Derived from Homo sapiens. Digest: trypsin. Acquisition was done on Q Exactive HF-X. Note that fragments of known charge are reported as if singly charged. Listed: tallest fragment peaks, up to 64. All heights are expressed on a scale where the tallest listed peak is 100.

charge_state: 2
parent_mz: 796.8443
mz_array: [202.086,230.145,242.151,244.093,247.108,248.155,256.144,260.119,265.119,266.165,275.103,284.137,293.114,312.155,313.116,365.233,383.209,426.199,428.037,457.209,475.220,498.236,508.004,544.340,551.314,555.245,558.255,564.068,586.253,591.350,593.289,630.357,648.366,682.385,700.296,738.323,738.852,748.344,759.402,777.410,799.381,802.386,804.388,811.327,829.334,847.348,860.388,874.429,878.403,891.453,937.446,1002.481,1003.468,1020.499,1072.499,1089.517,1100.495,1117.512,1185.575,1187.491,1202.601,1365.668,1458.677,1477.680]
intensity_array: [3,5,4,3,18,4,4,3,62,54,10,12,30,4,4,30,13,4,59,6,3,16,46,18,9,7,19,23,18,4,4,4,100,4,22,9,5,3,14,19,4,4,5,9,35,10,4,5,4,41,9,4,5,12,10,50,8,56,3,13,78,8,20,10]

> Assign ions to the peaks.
{"y2 +DK(+4)": 266.165, "y3 +V": 365.233, "y4 +W": 551.314, "y5 +P": 648.366, "y6 +E": 777.410, "y7 +N": 891.453, "y8 +E": 1020.499, "y9 +S(ph)": 1187.491, "b2 +EY": 293.114, "y2-H2O": 248.155, "y5-H2O": 630.357, "y6-H2O": 759.402, "y7-NH3": 874.429, "y8-H2O": 1002.481, "y8-NH3": 1003.468, "y9-H3PO4": 1089.517, "y10-H3PO4": 1202.601, "y11-H3PO4": 1365.668, "b2-H2O": 275.103, "b4-H3PO4": 475.220, "b7-H3PO4": 847.348, "a2": 265.119, "int. EN": 244.093, "int. PWV": 383.209, "int. PWVD": 498.236}

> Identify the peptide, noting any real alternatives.
EYLS(ph)ENEPWVDK(+4)
ID confidence: 99%

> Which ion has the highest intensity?
The signal at m/z 648.366 is annotated y5: the last 5 residues (PWVDK), charge 1+.